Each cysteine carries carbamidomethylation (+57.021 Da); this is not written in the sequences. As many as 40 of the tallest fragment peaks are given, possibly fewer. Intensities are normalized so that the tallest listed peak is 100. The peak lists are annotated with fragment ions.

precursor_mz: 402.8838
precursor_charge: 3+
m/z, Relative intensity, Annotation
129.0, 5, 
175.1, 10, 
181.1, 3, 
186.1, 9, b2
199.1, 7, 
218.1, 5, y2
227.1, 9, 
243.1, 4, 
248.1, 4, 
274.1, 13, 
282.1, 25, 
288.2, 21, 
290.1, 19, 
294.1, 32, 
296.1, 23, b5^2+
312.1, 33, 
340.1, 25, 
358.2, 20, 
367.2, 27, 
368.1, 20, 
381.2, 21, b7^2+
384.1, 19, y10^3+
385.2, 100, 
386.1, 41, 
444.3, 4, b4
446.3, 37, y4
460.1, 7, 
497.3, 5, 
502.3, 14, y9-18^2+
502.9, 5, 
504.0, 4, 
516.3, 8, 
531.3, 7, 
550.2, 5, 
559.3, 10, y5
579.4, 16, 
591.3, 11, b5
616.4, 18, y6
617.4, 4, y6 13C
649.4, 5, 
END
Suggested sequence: GKEEFGLDLAK
Posterior probability: 0.99
Molecular formula: C54H87N13O18
Precursor error: +0.3 ppm
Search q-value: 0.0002
Protein: 6-phosphogluconate dehydrogenase (Decarboxylating) (BAE27_01610, A0A1E7YR05)
Residues: 200-210
Observed mass: 1205.630 Da
Order not fixed by the main ion series: D8-L9, A10-K11

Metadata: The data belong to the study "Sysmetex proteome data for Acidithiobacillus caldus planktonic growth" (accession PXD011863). Organism: Acidithiobacillus caldus. Sample conditions: material: planktonic cells. The protease here was trypsin. Which instrument? LTQ Orbitrap Elite. The fragment scans are low resolution (about ±0.5 m/z).